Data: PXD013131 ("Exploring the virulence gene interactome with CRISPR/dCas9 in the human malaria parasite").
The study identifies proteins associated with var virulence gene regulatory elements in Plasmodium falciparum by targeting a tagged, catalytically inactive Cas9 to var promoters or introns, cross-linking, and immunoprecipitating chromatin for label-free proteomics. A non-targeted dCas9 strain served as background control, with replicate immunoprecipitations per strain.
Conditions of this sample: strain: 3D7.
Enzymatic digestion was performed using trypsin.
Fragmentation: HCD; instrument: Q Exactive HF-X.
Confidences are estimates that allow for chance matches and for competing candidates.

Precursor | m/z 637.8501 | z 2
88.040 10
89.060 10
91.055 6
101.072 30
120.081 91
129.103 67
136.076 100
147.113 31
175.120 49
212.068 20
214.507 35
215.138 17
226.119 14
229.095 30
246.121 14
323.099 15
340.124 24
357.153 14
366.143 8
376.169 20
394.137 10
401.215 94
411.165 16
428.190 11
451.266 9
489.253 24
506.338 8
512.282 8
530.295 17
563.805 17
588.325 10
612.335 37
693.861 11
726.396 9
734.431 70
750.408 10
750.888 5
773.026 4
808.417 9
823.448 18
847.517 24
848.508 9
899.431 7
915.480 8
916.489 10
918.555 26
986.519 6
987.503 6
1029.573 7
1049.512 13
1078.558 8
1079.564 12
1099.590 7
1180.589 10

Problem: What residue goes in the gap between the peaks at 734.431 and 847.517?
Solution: The gap amounts to 113.086; the matching residue is leucine or isoleucine (L/I) at residue mass 113.084.

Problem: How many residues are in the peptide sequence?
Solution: A total of 11 residues.

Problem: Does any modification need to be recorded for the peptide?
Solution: Modifications to report: none.

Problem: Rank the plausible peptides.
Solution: NNQALPMFLVK [near certain]

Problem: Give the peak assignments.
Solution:
147.113	y(1)
506.338	y(4)
734.431	y(6)
847.517	y(7)
918.555	y(8)
229.095	b(2)
357.153	b(3)
428.190	b(4)
129.103	y(1)-H2O
451.266	y(8)-NH3++
212.068	b(2)-NH3
340.124	b(3)-NH3
411.165	b(4)-NH3
376.169	PMF internal
489.253	LPMF internal
588.325	PMFLV internal
101.072	Q immonium
120.081	F immonium

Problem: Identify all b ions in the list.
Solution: b2, b3 and b4.

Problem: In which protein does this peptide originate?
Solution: Glycogen synthase kinase 3 (PF3D7_0312400, O77344), residues 162 to 172.